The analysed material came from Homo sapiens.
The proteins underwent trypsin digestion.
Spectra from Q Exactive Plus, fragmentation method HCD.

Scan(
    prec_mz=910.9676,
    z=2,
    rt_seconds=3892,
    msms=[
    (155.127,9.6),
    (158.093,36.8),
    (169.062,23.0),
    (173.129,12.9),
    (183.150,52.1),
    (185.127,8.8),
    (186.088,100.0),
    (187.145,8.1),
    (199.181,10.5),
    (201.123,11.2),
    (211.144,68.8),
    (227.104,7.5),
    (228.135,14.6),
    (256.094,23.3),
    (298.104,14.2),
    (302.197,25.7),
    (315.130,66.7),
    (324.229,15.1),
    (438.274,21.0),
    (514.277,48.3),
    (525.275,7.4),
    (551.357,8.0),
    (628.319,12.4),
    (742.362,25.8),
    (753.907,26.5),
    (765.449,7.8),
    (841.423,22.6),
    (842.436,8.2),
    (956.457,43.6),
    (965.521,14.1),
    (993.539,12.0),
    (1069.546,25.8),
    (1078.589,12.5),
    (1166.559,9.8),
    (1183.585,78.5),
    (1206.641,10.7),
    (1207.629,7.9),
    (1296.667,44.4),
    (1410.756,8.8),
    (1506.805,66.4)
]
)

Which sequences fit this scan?
#1 NAEPLINLDVNNPDFK[Label:13C(6)15N(2)] 0.99

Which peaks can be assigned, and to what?
m/z 155.127: y1
m/z 158.093: a2
m/z 169.062: b2-NH3
m/z 183.150: internal PL-CO
m/z 186.088: b2
m/z 211.144: internal PL
m/z 227.104: internal EP
m/z 228.135: internal IN
m/z 298.104: b3-NH3
m/z 302.197: y2
m/z 315.130: b3
m/z 324.229: internal PLI
m/z 438.274: internal PLIN
m/z 514.277: y4
m/z 551.357: internal PLINL
m/z 628.319: y5
m/z 742.362: y6
m/z 753.907: y13++
m/z 841.423: y7
m/z 956.457: y8
m/z 1069.546: y9
m/z 1166.559: y10-NH3
m/z 1183.585: y10
m/z 1296.667: y11
m/z 1506.805: y13

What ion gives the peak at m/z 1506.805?
At m/z 1506.805 the ion is y13, which denotes the last 13 residues (PLINLDVNNPDFK), charge 1+.

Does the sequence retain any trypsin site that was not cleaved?
No missed sites.

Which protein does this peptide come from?
RNA transcription, translation and transport factor protein (RTRAF, Q9Y224), residues 116 to 131.